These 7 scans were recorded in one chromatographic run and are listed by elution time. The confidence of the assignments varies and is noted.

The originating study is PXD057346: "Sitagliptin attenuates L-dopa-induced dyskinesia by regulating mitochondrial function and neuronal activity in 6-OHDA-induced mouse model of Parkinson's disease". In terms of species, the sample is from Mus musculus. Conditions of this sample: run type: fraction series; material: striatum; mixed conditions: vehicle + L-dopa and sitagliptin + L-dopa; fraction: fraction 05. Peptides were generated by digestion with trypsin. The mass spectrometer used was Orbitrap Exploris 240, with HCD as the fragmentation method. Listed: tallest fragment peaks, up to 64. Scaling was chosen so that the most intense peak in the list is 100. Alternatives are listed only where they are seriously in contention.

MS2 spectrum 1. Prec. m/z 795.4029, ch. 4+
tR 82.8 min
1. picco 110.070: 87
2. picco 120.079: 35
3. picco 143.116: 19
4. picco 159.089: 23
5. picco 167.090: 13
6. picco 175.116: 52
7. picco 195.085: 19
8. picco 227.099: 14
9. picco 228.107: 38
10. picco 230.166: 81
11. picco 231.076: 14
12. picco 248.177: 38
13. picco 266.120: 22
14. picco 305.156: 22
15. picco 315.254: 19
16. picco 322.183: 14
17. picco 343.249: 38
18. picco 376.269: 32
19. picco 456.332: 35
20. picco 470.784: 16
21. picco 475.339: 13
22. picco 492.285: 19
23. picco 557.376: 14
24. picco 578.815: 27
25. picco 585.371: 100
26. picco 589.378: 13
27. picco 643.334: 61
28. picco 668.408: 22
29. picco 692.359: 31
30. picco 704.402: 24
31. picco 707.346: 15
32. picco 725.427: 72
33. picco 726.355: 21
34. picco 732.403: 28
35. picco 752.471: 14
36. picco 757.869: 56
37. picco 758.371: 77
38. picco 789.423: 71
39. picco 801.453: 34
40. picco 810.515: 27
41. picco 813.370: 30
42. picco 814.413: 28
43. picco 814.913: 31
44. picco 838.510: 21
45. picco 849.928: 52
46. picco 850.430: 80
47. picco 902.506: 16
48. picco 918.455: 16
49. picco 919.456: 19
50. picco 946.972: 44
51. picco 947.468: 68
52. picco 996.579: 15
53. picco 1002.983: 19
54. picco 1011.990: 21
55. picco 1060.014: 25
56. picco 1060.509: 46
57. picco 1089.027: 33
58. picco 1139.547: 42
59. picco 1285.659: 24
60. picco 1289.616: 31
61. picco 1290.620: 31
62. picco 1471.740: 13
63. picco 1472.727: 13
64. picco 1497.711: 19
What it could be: {"(tmt)-ILEM(ox)GITGPEGHALS(-h2o)RPEELEAEAVFR": 0.85}
What each peak is:
1. picco 110.070: 87 imm(H)
2. picco 120.079: 35 imm(F)
3. picco 143.116: 19 unassigned
4. picco 159.089: 23 unassigned
5. picco 167.090: 13 GH-CO internal
6. picco 175.116: 52 y_1
7. picco 195.085: 19 GH internal
8. picco 227.099: 14 PE internal
9. picco 228.107: 38 unassigned
10. picco 230.166: 81 cleaved tag
11. picco 231.076: 14 unassigned
12. picco 248.177: 38 unassigned
13. picco 266.120: 22 GHA internal
14. picco 305.156: 22 y_2-NH3
15. picco 315.254: 19 a_1
16. picco 322.183: 14 y_2
17. picco 343.249: 38 b_1
18. picco 376.269: 32 unassigned
19. picco 456.332: 35 b_2
20. picco 470.784: 16 unassigned
21. picco 475.339: 13 unassigned
22. picco 492.285: 19 y_4
23. picco 557.376: 14 a_3
24. picco 578.815: 27 unassigned
25. picco 585.371: 100 b_3
26. picco 589.378: 13 unassigned
27. picco 643.334: 61 unassigned
28. picco 668.408: 22 b_4-CH4SO
29. picco 692.359: 31 y_6
30. picco 704.402: 24 unassigned
31. picco 707.346: 15 unassigned
32. picco 725.427: 72 b_5-CH4SO
33. picco 726.355: 21 unassigned
34. picco 732.403: 28 b_4
35. picco 752.471: 14 unassigned
36. picco 757.869: 56 y_13(2+)
37. picco 758.371: 77 y_13(2+) isotope
38. picco 789.423: 71 b_5
39. picco 801.453: 34 unassigned
40. picco 810.515: 27 unassigned
41. picco 813.370: 30 unassigned
42. picco 814.413: 28 y_14(2+)
43. picco 814.913: 31 y_14(2+) isotope
44. picco 838.510: 21 b_6-CH4SO
45. picco 849.928: 52 y_15(2+)
46. picco 850.430: 80 y_15(2+) isotope
47. picco 902.506: 16 b_6
48. picco 918.455: 16 y_16(2+)
49. picco 919.456: 19 unassigned
50. picco 946.972: 44 y_17(2+)
51. picco 947.468: 68 y_17(2+) isotope
52. picco 996.579: 15 b_8-CH4SO
53. picco 1002.983: 19 y_18-NH3(2+)
54. picco 1011.990: 21 unassigned
55. picco 1060.014: 25 y_19(2+)
56. picco 1060.509: 46 y_19(2+) isotope
57. picco 1089.027: 33 unassigned
58. picco 1139.547: 42 unassigned
59. picco 1285.659: 24 unassigned
60. picco 1289.616: 31 y_11
61. picco 1290.620: 31 y_11 isotope
62. picco 1471.740: 13 unassigned
63. picco 1472.727: 13 unassigned
64. picco 1497.711: 19 y_13-NH3

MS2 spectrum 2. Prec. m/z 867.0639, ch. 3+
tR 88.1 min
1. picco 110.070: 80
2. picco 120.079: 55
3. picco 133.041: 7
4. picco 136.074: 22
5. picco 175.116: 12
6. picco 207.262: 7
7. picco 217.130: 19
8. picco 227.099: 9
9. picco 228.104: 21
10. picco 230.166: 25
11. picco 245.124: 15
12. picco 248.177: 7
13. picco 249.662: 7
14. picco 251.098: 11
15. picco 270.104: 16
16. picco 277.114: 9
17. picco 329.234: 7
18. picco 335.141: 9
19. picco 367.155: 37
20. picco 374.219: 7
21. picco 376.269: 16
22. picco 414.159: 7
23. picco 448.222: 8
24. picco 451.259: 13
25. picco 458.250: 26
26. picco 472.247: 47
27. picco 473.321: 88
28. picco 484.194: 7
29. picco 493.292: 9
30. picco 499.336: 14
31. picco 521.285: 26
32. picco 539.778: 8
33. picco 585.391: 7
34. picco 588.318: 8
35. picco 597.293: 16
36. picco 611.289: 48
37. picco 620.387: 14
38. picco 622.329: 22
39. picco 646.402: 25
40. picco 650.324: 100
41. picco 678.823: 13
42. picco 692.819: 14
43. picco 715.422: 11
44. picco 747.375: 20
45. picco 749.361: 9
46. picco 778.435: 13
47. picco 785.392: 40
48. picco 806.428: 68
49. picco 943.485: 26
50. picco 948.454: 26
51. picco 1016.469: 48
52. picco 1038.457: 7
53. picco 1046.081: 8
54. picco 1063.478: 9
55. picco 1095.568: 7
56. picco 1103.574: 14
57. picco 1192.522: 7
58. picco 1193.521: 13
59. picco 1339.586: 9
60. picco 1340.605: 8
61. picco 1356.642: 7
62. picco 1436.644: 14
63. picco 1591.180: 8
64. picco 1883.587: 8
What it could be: {"(tmt)-SGFEPPGDFPFEDYS(-h2o)QHIYR": 0.90}
What each peak is:
1. picco 110.070: 80 imm(H)
2. picco 120.079: 55 imm(F)
3. picco 133.041: 7 unassigned
4. picco 136.074: 22 imm(Y)
5. picco 175.116: 12 y_1
6. picco 207.262: 7 unassigned
7. picco 217.130: 19 unassigned
8. picco 227.099: 9 unassigned
9. picco 228.104: 21 unassigned
10. picco 230.166: 25 cleaved tag
11. picco 245.124: 15 unassigned
12. picco 248.177: 7 unassigned
13. picco 249.662: 7 unassigned
14. picco 251.098: 11 unassigned
15. picco 270.104: 16 PGD internal
16. picco 277.114: 9 unassigned
17. picco 329.234: 7 unassigned
18. picco 335.141: 9 S(-h2o)QH internal
19. picco 367.155: 37 PPGD internal
20. picco 374.219: 7 b_2
21. picco 376.269: 16 unassigned
22. picco 414.159: 7 unassigned
23. picco 448.222: 8 S(-h2o)QHI internal
24. picco 451.259: 13 y_3
25. picco 458.250: 26 unassigned
26. picco 472.247: 47 unassigned
27. picco 473.321: 88 unassigned
28. picco 484.194: 7 unassigned
29. picco 493.292: 9 a_3
30. picco 499.336: 14 unassigned
31. picco 521.285: 26 b_3
32. picco 539.778: 8 unassigned
33. picco 585.391: 7 unassigned
34. picco 588.318: 8 y_4
35. picco 597.293: 16 unassigned
36. picco 611.289: 48 unassigned
37. picco 620.387: 14 unassigned
38. picco 622.329: 22 a_4
39. picco 646.402: 25 unassigned
40. picco 650.324: 100 b_4
41. picco 678.823: 13 unassigned
42. picco 692.819: 14 unassigned
43. picco 715.422: 11 unassigned
44. picco 747.375: 20 b_5
45. picco 749.361: 9 unassigned
46. picco 778.435: 13 unassigned
47. picco 785.392: 40 y_6
48. picco 806.428: 68 unassigned
49. picco 943.485: 26 unassigned
50. picco 948.454: 26 y_7
51. picco 1016.469: 48 b_8
52. picco 1038.457: 7 unassigned
53. picco 1046.081: 8 unassigned
54. picco 1063.478: 9 y_8
55. picco 1095.568: 7 unassigned
56. picco 1103.574: 14 unassigned
57. picco 1192.522: 7 y_9
58. picco 1193.521: 13 unassigned
59. picco 1339.586: 9 y_10
60. picco 1340.605: 8 unassigned
61. picco 1356.642: 7 unassigned
62. picco 1436.644: 14 y_11
63. picco 1591.180: 8 unassigned
64. picco 1883.587: 8 unassigned

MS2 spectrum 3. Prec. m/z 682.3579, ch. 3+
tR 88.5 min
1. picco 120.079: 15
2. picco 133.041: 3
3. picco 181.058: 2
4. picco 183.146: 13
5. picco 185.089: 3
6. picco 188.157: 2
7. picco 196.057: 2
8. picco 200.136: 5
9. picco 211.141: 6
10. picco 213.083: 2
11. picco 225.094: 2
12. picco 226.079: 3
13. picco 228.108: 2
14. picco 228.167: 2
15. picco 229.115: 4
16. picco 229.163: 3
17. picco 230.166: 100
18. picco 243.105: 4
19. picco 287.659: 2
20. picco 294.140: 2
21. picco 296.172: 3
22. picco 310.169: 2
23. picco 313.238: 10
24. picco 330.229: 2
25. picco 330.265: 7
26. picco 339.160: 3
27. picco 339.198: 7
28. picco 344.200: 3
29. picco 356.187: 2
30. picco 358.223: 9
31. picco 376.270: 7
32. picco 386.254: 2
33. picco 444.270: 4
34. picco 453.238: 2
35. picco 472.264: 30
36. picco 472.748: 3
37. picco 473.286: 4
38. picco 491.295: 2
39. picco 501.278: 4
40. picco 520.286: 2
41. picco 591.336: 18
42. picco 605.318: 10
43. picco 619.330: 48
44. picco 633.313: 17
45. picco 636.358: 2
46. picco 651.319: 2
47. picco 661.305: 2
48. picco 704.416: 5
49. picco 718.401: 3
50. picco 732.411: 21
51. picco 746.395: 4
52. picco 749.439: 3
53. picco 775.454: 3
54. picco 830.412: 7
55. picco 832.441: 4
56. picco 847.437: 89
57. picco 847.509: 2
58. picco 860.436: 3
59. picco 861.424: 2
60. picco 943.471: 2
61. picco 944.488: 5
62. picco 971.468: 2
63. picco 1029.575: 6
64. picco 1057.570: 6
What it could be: {"(tmt)-QNFIDPLQNLC(cam)D(-h2o)K(tmt)": 0.90}
What each peak is:
1. picco 120.079: 15 imm(F)
2. picco 133.041: 3 imm(C(cam))
3. picco 181.058: 2 unassigned
4. picco 183.146: 13 PL-CO internal
5. picco 185.089: 3 DP-CO internal
6. picco 188.157: 2 unassigned
7. picco 196.057: 2 unassigned
8. picco 200.136: 5 unassigned
9. picco 211.141: 6 PL internal
10. picco 213.083: 2 DP internal
11. picco 225.094: 2 unassigned
12. picco 226.079: 3 unassigned
13. picco 228.108: 2 unassigned
14. picco 228.167: 2 unassigned
15. picco 229.115: 4 ID internal
16. picco 229.163: 3 unassigned
17. picco 230.166: 100 cleaved tag
18. picco 243.105: 4 QN internal
19. picco 287.659: 2 unassigned
20. picco 294.140: 2 unassigned
21. picco 296.172: 3 unassigned
22. picco 310.169: 2 unassigned
23. picco 313.238: 10 unassigned
24. picco 330.229: 2 a_1
25. picco 330.265: 7 unassigned
26. picco 339.160: 3 unassigned
27. picco 339.198: 7 PLQ internal
28. picco 344.200: 3 unassigned
29. picco 356.187: 2 LQN internal
30. picco 358.223: 9 b_1
31. picco 376.270: 7 y_1
32. picco 386.254: 2 unassigned
33. picco 444.270: 4 a_2
34. picco 453.238: 2 PLQN internal
35. picco 472.264: 30 b_2
36. picco 472.748: 3 unassigned
37. picco 473.286: 4 y_2
38. picco 491.295: 2 unassigned
39. picco 501.278: 4 unassigned
40. picco 520.286: 2 unassigned
41. picco 591.336: 18 a_3
42. picco 605.318: 10 unassigned
43. picco 619.330: 48 b_3
44. picco 633.313: 17 y_3
45. picco 636.358: 2 unassigned
46. picco 651.319: 2 unassigned
47. picco 661.305: 2 unassigned
48. picco 704.416: 5 a_4
49. picco 718.401: 3 unassigned
50. picco 732.411: 21 b_4
51. picco 746.395: 4 y_4
52. picco 749.439: 3 unassigned
53. picco 775.454: 3 unassigned
54. picco 830.412: 7 b_5-NH3
55. picco 832.441: 4 unassigned
56. picco 847.437: 89 b_5
57. picco 847.509: 2 unassigned
58. picco 860.436: 3 y_5
59. picco 861.424: 2 unassigned
60. picco 943.471: 2 unassigned
61. picco 944.488: 5 b_6
62. picco 971.468: 2 y_6-NH3
63. picco 1029.575: 6 a_7
64. picco 1057.570: 6 b_7

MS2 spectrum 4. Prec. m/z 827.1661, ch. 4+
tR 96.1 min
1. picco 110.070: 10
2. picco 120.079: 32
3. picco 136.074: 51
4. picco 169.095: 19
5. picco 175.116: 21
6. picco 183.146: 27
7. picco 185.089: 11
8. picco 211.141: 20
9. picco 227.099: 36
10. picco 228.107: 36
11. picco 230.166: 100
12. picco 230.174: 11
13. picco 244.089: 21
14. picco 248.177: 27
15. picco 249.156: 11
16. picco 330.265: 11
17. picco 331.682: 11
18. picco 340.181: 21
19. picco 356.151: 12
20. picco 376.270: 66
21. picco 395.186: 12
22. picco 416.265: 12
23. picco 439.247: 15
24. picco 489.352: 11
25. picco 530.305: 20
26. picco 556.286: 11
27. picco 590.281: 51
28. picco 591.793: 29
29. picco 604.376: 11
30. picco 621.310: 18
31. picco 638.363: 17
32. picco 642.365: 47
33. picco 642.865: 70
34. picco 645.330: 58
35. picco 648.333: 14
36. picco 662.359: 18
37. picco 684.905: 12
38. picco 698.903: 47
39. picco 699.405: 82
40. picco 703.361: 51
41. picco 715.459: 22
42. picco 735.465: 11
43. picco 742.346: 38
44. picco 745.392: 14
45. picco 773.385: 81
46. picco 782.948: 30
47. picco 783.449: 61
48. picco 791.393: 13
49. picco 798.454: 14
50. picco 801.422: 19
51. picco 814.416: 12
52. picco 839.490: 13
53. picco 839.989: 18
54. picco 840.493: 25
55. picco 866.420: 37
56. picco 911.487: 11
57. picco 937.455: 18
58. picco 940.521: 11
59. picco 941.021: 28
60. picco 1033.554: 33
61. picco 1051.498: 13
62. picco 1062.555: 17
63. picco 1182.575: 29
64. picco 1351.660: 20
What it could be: {"(tmt)-YYADIAK(tmt)LPAISDQDMNAYLAEQSR as its M+1 isotope": 0.70, "(tmt)-YYADIAK(tmt)LPAISDQ(deam)DMNAYLAEQSR": 0.20}
What each peak is (first sequence):
1. picco 110.070: 10 unassigned
2. picco 120.079: 32 unassigned
3. picco 136.074: 51 imm(Y)
4. picco 169.095: 19 unassigned
5. picco 175.116: 21 y_1
6. picco 183.146: 27 unassigned
7. picco 185.089: 11 unassigned
8. picco 211.141: 20 unassigned
9. picco 227.099: 36 unassigned
10. picco 228.107: 36 unassigned
11. picco 230.166: 100 cleaved tag
12. picco 230.174: 11 unassigned
13. picco 244.089: 21 unassigned
14. picco 248.177: 27 unassigned
15. picco 249.156: 11 unassigned
16. picco 330.265: 11 unassigned
17. picco 331.682: 11 unassigned
18. picco 340.181: 21 unassigned
19. picco 356.151: 12 unassigned
20. picco 376.270: 66 unassigned
21. picco 395.186: 12 unassigned
22. picco 416.265: 12 unassigned
23. picco 439.247: 15 unassigned
24. picco 489.352: 11 unassigned
25. picco 530.305: 20 unassigned
26. picco 556.286: 11 b_2
27. picco 590.281: 51 y_5
28. picco 591.793: 29 unassigned
29. picco 604.376: 11 unassigned
30. picco 621.310: 18 unassigned
31. picco 638.363: 17 unassigned
32. picco 642.365: 47 b_7(2+)
33. picco 642.865: 70 b_7(2+) isotope
34. picco 645.330: 58 unassigned
35. picco 648.333: 14 unassigned
36. picco 662.359: 18 unassigned
37. picco 684.905: 12 unassigned
38. picco 698.903: 47 b_8(2+)
39. picco 699.405: 82 b_8(2+) isotope
40. picco 703.361: 51 y_6
41. picco 715.459: 22 unassigned
42. picco 735.465: 11 unassigned
43. picco 742.346: 38 b_4
44. picco 745.392: 14 unassigned
45. picco 773.385: 81 unassigned
46. picco 782.948: 30 b_10(2+)
47. picco 783.449: 61 b_10(2+) isotope
48. picco 791.393: 13 unassigned
49. picco 798.454: 14 unassigned
50. picco 801.422: 19 unassigned
51. picco 814.416: 12 unassigned
52. picco 839.490: 13 b_11(2+)
53. picco 839.989: 18 b_11(2+) isotope
54. picco 840.493: 25 b_11(2+) 2nd isotope
55. picco 866.420: 37 y_7
56. picco 911.487: 11 unassigned
57. picco 937.455: 18 y_8
58. picco 940.521: 11 b_13(2+)
59. picco 941.021: 28 b_13(2+) isotope
60. picco 1033.554: 33 unassigned
61. picco 1051.498: 13 y_9
62. picco 1062.555: 17 unassigned
63. picco 1182.575: 29 unassigned
64. picco 1351.660: 20 unassigned

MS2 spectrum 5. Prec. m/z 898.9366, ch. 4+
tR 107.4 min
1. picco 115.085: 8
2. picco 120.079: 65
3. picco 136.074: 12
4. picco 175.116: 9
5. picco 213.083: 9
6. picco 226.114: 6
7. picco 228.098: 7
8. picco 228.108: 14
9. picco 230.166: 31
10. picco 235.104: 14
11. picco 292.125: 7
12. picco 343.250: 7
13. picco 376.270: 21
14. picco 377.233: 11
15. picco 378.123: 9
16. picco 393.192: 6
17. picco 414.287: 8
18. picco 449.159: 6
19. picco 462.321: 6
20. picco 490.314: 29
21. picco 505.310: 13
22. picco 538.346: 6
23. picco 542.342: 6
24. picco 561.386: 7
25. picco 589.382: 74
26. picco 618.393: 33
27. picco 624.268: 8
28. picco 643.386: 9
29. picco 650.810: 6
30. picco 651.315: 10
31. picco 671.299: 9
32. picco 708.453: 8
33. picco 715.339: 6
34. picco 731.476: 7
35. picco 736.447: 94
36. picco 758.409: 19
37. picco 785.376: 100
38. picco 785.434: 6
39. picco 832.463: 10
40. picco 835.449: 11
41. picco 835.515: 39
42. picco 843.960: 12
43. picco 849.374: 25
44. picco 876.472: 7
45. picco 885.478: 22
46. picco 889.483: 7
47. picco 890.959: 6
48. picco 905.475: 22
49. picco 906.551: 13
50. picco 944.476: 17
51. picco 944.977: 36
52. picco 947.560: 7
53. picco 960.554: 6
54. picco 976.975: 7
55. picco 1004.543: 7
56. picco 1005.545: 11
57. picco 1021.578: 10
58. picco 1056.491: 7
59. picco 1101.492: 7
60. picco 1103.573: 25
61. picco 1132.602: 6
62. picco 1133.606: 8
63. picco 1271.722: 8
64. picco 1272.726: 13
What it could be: {"(tmt)-FLVFVAN(deam)FDENDPK(tmt)TFEGVDPQNTSM(ox)R": 0.75, "(tmt)-FLVFVANFDEN(deam)DPK(tmt)TFEGVDPQNTSM(ox)R": 0.05, "(tmt)-FLVFVANFDENDPK(tmt)TFEGVDPQNTSM(ox)R as its M+1 isotope": 0.05}
What each peak is (first sequence):
1. picco 115.085: 8 unassigned
2. picco 120.079: 65 imm(F)
3. picco 136.074: 12 unassigned
4. picco 175.116: 9 y_1
5. picco 213.083: 9 unassigned
6. picco 226.114: 6 unassigned
7. picco 228.098: 7 unassigned
8. picco 228.108: 14 unassigned
9. picco 230.166: 31 cleaved tag
10. picco 235.104: 14 unassigned
11. picco 292.125: 7 unassigned
12. picco 343.250: 7 unassigned
13. picco 376.270: 21 unassigned
14. picco 377.233: 11 b_1
15. picco 378.123: 9 N(deam)FD internal
16. picco 393.192: 6 unassigned
17. picco 414.287: 8 unassigned
18. picco 449.159: 6 AN(deam)FD internal
19. picco 462.321: 6 a_2
20. picco 490.314: 29 b_2
21. picco 505.310: 13 unassigned
22. picco 538.346: 6 unassigned
23. picco 542.342: 6 unassigned
24. picco 561.386: 7 a_3
25. picco 589.382: 74 b_3
26. picco 618.393: 33 unassigned
27. picco 624.268: 8 y_5
28. picco 643.386: 9 unassigned
29. picco 650.810: 6 unassigned
30. picco 651.315: 10 y_15(3+)
31. picco 671.299: 9 unassigned
32. picco 708.453: 8 a_4
33. picco 715.339: 6 unassigned
34. picco 731.476: 7 unassigned
35. picco 736.447: 94 b_4
36. picco 758.409: 19 unassigned
37. picco 785.376: 100 y_7-CH4SO
38. picco 785.434: 6 unassigned
39. picco 832.463: 10 PK(tmt)TFE internal
40. picco 835.449: 11 unassigned
41. picco 835.515: 39 b_5
42. picco 843.960: 12 unassigned
43. picco 849.374: 25 y_7
44. picco 876.472: 7 unassigned
45. picco 885.478: 22 unassigned
46. picco 889.483: 7 PK(tmt)TFEG internal
47. picco 890.959: 6 unassigned
48. picco 905.475: 22 unassigned
49. picco 906.551: 13 b_6
50. picco 944.476: 17 unassigned
51. picco 944.977: 36 unassigned
52. picco 947.560: 7 unassigned
53. picco 960.554: 6 unassigned
54. picco 976.975: 7 unassigned
55. picco 1004.543: 7 b_7-NH3
56. picco 1005.545: 11 unassigned
57. picco 1021.578: 10 b_7
58. picco 1056.491: 7 y_10-CH4SO
59. picco 1101.492: 7 unassigned
60. picco 1103.573: 25 unassigned
61. picco 1132.602: 6 unassigned
62. picco 1133.606: 8 unassigned
63. picco 1271.722: 8 unassigned
64. picco 1272.726: 13 unassigned

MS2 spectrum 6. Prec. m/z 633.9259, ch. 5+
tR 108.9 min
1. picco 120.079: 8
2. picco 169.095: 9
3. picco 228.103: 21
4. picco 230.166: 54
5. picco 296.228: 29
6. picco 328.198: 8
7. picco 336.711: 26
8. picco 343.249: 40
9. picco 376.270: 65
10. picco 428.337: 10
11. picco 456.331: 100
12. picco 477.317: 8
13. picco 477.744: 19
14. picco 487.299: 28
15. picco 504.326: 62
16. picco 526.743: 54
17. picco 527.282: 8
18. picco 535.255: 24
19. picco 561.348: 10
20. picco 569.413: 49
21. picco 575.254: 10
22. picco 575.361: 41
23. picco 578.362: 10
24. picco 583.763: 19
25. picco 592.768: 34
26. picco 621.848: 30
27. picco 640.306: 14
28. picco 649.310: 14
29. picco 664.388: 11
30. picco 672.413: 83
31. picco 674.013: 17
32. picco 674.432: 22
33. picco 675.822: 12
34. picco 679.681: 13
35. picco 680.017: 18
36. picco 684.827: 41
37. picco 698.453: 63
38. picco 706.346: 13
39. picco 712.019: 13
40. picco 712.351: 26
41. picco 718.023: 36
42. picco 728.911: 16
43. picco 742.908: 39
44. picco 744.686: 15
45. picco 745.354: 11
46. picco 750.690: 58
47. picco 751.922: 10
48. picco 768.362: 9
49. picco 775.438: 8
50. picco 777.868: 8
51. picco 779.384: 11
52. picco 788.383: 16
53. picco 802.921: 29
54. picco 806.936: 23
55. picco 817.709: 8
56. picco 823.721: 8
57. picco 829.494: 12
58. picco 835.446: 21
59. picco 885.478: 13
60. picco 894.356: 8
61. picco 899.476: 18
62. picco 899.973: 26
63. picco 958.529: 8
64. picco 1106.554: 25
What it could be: {"(tmt)-LLIEMEQRLEQGQAIDDLMPAQK(tmt) + a calcium ion in place of two protons (+37.947 Da) (site open)": 0.90}
What each peak is:
1. picco 120.079: 8 unassigned
2. picco 169.095: 9 PA internal
3. picco 228.103: 21 unassigned
4. picco 230.166: 54 cleaved tag
5. picco 296.228: 29 unassigned
6. picco 328.198: 8 y_4-NH3(2+)
7. picco 336.711: 26 y_4(2+)
8. picco 343.249: 40 b_1
9. picco 376.270: 65 y_1
10. picco 428.337: 10 a_2
11. picco 456.331: 100 b_2
12. picco 477.317: 8 unassigned
13. picco 477.744: 19 unassigned
14. picco 487.299: 28 y_2-NH3
15. picco 504.326: 62 y_2
16. picco 526.743: 54 y_7-NH3(2+)
17. picco 527.282: 8 EQRL internal
18. picco 535.255: 24 y_7(2+)
19. picco 561.348: 10 unassigned
20. picco 569.413: 49 b_3
21. picco 575.254: 10 unassigned
22. picco 575.361: 41 y_3
23. picco 578.362: 10 unassigned
24. picco 583.763: 19 y_8-H2O(2+)
25. picco 592.768: 34 y_8(2+)
26. picco 621.848: 30 b_8(2+)
27. picco 640.306: 14 y_9-H2O(2+)
28. picco 649.310: 14 y_9(2+)
29. picco 664.388: 11 unassigned
30. picco 672.413: 83 y_4
31. picco 674.013: 17 unassigned
32. picco 674.432: 22 unassigned
33. picco 675.822: 12 y_10-H2O(2+)
34. picco 679.681: 13 unassigned
35. picco 680.017: 18 unassigned
36. picco 684.827: 41 y_10(2+)
37. picco 698.453: 63 b_4
38. picco 706.346: 13 unassigned
39. picco 712.019: 13 unassigned
40. picco 712.351: 26 unassigned
41. picco 718.023: 36 unassigned
42. picco 728.911: 16 unassigned
43. picco 742.908: 39 b_10(2+)
44. picco 744.686: 15 unassigned
45. picco 745.354: 11 unassigned
46. picco 750.690: 58 unassigned
47. picco 751.922: 10 unassigned
48. picco 768.362: 9 y_12-H2O(2+)
49. picco 775.438: 8 unassigned
50. picco 777.868: 8 unassigned
51. picco 779.384: 11 unassigned
52. picco 788.383: 16 unassigned
53. picco 802.921: 29 unassigned
54. picco 806.936: 23 b_11(2+)
55. picco 817.709: 8 unassigned
56. picco 823.721: 8 unassigned
57. picco 829.494: 12 b_5
58. picco 835.446: 21 b_12(2+)
59. picco 885.478: 13 unassigned
60. picco 894.356: 8 unassigned
61. picco 899.476: 18 b_13(2+)
62. picco 899.973: 26 b_13(2+) isotope
63. picco 958.529: 8 b_6
64. picco 1106.554: 25 unassigned

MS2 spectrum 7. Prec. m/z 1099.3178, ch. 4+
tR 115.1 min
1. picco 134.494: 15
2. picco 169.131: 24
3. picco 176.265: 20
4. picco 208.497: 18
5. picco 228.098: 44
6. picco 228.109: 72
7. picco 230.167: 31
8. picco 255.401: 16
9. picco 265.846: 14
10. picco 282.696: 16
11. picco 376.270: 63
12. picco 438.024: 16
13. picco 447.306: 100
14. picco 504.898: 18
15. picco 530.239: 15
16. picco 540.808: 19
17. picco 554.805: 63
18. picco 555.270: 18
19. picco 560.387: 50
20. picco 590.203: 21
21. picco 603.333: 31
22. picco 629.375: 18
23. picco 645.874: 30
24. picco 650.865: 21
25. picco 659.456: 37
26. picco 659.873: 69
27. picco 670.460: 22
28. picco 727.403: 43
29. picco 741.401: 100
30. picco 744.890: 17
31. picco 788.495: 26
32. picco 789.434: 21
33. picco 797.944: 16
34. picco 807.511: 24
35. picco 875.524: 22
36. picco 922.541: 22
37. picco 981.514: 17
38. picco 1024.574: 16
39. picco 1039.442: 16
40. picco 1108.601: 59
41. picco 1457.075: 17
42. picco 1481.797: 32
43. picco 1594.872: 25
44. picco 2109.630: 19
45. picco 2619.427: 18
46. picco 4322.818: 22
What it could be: {"(tmt)-LTLLHN(deam)GEPLYIPVTQEPAPM(ox)TEDLLEEQSEVLAK(tmt) as its M+1 isotope": 0.80}
What each peak is:
1. picco 134.494: 15 unassigned
2. picco 169.131: 24 unassigned
3. picco 176.265: 20 unassigned
4. picco 208.497: 18 unassigned
5. picco 228.098: 44 unassigned
6. picco 228.109: 72 unassigned
7. picco 230.167: 31 cleaved tag
8. picco 255.401: 16 unassigned
9. picco 265.846: 14 unassigned
10. picco 282.696: 16 unassigned
11. picco 376.270: 63 y_1
12. picco 438.024: 16 unassigned
13. picco 447.306: 100 y_2
14. picco 504.898: 18 unassigned
15. picco 530.239: 15 unassigned
16. picco 540.808: 19 unassigned
17. picco 554.805: 63 b_8(2+)
18. picco 555.270: 18 PVTQE internal
19. picco 560.387: 50 y_3
20. picco 590.203: 21 PM(ox)TED internal
21. picco 603.333: 31 b_9(2+)
22. picco 629.375: 18 unassigned
23. picco 645.874: 30 unassigned
24. picco 650.865: 21 b_10-H2O(2+)
25. picco 659.456: 37 y_4
26. picco 659.873: 69 b_10(2+)
27. picco 670.460: 22 b_4
28. picco 727.403: 43 unassigned
29. picco 741.401: 100 b_11(2+)
30. picco 744.890: 17 unassigned
31. picco 788.495: 26 y_5
32. picco 789.434: 21 b_12-NH3(2+)
33. picco 797.944: 16 b_12(2+)
34. picco 807.511: 24 b_5
35. picco 875.524: 22 y_6
36. picco 922.541: 22 b_6
37. picco 981.514: 17 unassigned
38. picco 1024.574: 16 unassigned
39. picco 1039.442: 16 unassigned
40. picco 1108.601: 59 b_8
41. picco 1457.075: 17 unassigned
42. picco 1481.797: 32 b_11
43. picco 1594.872: 25 b_12
44. picco 2109.630: 19 unassigned
45. picco 2619.427: 18 unassigned
46. picco 4322.818: 22 unassigned